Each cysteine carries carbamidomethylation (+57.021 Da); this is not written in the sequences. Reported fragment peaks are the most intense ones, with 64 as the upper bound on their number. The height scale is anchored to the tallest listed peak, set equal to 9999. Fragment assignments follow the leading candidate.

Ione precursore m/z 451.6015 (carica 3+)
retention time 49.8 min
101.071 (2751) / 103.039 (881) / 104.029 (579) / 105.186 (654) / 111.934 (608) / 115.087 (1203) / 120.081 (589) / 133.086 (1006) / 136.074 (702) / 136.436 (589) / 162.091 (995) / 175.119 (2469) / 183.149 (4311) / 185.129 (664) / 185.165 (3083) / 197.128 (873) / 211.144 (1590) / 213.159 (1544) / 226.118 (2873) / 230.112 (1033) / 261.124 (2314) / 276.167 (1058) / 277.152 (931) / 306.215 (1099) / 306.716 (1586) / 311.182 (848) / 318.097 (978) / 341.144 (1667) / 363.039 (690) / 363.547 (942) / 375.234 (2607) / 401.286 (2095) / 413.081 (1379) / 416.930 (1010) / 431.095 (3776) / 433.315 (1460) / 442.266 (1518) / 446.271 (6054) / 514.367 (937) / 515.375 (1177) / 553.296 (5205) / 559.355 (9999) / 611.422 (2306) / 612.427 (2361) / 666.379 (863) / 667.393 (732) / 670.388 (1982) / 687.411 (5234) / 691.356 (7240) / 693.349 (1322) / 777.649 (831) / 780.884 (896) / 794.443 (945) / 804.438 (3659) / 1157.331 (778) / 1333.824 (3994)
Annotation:
y1 +R	175.119
y2 +T	276.167
y3 +V	375.234
y4 +A	446.271
y5 +L	559.355
y6 +Q	687.411
b2 +LV	213.159
b5 +DPQ	553.296
b6 +I	666.379
b7 +Q	794.443
y6-NH3	670.388
a2	185.165
int DPQ	341.144
Q immonium	101.071
Top candidate: LVDPQIQLAVTR 99%
Calculated monoisotopic mass: 1351.7823 Da
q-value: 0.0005
Measured neutral mass: 1351.783 Da

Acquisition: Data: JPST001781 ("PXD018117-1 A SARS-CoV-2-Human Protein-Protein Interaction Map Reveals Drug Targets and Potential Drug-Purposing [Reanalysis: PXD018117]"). Enzyme used for proteolysis: trypsin. Instrument for these spectra: Q Exactive Plus.